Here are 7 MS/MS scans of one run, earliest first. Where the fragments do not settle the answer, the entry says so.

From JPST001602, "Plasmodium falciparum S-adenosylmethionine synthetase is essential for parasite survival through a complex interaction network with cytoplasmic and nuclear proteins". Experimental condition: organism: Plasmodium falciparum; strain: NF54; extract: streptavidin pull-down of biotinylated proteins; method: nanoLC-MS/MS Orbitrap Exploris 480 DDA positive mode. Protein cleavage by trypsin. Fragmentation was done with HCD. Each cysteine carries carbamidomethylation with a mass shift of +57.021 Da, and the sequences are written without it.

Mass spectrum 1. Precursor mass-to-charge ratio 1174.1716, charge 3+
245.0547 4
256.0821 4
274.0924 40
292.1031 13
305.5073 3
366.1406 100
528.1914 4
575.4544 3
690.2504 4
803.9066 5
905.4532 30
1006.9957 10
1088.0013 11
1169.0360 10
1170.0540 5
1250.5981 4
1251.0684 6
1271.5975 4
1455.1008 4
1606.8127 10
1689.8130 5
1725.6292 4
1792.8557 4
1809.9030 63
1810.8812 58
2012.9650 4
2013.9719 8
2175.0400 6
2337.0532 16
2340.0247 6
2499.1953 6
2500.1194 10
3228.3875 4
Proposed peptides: unknown

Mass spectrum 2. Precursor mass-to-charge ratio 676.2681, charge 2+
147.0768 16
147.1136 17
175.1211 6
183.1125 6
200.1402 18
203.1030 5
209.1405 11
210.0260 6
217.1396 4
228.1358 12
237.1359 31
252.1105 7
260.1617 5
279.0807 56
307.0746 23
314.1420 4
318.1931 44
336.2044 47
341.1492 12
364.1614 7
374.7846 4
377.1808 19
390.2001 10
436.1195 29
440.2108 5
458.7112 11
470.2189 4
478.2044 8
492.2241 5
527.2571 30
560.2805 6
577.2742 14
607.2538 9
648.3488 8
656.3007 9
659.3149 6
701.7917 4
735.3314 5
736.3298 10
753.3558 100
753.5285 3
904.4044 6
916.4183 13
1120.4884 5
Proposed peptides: unknown

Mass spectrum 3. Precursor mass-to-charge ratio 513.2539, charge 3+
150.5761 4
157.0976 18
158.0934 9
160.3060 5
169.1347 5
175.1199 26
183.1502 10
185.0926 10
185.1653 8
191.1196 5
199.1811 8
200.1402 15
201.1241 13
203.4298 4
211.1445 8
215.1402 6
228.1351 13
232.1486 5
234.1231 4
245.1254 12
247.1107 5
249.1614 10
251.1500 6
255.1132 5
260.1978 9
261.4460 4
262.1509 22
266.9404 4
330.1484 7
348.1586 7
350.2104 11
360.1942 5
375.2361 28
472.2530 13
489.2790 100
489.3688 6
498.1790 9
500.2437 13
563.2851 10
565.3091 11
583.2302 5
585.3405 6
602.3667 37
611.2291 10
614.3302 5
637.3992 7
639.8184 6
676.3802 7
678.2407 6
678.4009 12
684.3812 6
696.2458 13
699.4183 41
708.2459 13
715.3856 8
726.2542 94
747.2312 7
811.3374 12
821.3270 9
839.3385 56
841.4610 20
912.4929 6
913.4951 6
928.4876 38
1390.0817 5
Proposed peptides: unassigned

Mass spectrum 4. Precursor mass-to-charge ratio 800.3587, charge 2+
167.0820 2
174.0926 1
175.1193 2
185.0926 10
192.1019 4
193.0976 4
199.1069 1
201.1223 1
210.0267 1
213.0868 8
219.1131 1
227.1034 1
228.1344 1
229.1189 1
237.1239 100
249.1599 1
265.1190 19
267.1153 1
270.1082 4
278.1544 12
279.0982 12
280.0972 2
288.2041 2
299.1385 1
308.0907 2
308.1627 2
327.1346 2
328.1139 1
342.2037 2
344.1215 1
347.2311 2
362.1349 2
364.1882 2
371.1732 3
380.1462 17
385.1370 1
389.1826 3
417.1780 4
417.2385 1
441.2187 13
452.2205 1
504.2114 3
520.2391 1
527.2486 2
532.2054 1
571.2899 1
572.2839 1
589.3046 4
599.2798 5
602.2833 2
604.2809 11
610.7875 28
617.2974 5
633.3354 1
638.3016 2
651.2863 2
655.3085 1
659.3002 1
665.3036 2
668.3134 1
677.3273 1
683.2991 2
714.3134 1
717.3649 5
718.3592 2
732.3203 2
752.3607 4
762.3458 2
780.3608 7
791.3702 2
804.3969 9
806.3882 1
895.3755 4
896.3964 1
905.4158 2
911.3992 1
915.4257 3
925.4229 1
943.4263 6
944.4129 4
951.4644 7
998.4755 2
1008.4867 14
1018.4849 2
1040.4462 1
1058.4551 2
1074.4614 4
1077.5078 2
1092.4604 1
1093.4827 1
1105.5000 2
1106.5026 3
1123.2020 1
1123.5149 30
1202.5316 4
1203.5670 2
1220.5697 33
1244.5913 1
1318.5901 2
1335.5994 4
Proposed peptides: not identified
Seems to contain ions of: TYDPNGFSLYYMK/2 at m/z 799.87, with 265.1190: b2, 278.1544: y2, 380.1462: b3, 441.2187: y3, 604.2809: y4, 717.3649: y5, 804.3969: y6, 951.4644: y7, 1008.4867: y8

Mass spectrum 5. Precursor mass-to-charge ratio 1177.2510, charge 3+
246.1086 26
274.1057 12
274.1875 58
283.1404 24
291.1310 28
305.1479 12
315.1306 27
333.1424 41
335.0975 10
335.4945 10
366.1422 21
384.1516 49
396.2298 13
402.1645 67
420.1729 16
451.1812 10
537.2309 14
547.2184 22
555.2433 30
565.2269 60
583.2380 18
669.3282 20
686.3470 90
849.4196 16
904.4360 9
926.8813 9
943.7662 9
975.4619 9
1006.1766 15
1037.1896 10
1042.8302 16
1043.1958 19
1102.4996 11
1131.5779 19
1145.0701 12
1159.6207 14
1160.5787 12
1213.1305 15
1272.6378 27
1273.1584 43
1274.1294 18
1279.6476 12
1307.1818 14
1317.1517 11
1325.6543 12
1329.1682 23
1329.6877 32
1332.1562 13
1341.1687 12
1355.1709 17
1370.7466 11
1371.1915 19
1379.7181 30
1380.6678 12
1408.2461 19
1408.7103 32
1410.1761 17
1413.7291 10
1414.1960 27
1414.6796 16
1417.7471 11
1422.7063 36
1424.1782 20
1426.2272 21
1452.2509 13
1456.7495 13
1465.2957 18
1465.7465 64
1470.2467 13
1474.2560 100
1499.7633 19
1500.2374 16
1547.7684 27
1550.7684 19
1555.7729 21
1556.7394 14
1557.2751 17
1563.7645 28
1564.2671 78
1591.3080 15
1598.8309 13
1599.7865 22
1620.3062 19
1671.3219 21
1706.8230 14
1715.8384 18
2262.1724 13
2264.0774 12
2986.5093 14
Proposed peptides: unidentified

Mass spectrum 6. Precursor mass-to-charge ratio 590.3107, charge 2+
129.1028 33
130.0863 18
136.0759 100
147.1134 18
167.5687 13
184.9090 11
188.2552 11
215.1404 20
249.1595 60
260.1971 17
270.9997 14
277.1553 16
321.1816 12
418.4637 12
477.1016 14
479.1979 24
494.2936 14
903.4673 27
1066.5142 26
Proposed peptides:
- IYDFFSFIK	very likely, 95%
Modifications: none
Elemental formula: C61H82N10O14
Error: +4.8 ppm
Intensity explained: 74%
Fragment assignments: 136.0759: Imm-Y, 249.1595: a2, 129.1028: y1-H2O, 903.4673: y7, 1066.5142: y8, 147.1134: y1, 130.0863: y1-NH3, 260.1971: y2, 277.1553: b2, 494.2936: y4, 321.1816: y5 2+

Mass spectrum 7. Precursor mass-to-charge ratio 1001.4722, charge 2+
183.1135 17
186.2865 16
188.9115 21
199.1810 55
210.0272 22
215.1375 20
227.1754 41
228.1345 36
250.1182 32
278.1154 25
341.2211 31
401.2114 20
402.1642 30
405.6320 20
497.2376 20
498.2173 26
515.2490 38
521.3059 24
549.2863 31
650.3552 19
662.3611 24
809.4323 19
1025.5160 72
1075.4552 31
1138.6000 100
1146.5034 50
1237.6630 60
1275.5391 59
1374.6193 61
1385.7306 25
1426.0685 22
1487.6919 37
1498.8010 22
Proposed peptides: no reliable match
Seems to contain ions of: LINYNFVISEFLSSDLK/2 at m/z 1001.53, with 227.1754: b2, 341.2211: b3, 549.2863: y5, 1025.5160: y9, 1138.6000: y10, 1237.6630: y11